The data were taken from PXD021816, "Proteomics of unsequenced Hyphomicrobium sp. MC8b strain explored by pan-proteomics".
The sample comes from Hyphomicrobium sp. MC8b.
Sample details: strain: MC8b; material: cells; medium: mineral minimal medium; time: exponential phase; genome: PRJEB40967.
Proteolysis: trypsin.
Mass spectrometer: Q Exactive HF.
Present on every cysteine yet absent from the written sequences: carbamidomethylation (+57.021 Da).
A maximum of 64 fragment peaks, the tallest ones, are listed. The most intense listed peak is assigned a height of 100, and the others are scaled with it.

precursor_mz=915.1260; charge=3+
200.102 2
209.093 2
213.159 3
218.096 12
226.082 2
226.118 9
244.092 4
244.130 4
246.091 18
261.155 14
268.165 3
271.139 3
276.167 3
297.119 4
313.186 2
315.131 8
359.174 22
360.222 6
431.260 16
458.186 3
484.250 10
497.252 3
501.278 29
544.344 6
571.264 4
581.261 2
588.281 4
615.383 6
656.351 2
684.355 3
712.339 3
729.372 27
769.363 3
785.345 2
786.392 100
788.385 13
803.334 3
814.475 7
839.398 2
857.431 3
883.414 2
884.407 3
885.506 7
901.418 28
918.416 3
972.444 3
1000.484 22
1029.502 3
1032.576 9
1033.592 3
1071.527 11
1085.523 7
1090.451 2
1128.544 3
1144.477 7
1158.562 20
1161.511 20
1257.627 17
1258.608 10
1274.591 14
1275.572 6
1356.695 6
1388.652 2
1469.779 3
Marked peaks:
  276.167 y2
  501.278 y4
  729.372 y6
  786.392 y7
  901.418 y8
  1000.484 y9
  1071.527 y10
  1158.562 y11
  1257.627 y12
  1356.695 y13
  1469.779 y14
  246.091 b2
  359.174 b3
  588.281 b6
  918.416 b9
  1161.511 b12
  1274.591 b13
  484.250 y4-17
  712.339 y6-17
  883.414 y8-18
  769.363 b8-18
  1144.477 b12-17
  218.096 a2
  200.102 int AQ
  213.159 int LV
  226.118 int PQ
  244.092 int DGA
  271.139 int AAQ
Matches:
- NMITGAAQMDGAILVVSAVDGPMPQTR: 99%
Calculated mass: 2742.3503 Da
Mass error: +2.1 ppm
Backbone bonds with an ion: 16 of 26
Neutral mass: 2742.356 Da
Residues the ladder does not order: N1-M2, T4-A6, A7-M9, D10-A12, P22-M23, P24-Q25, T26-R27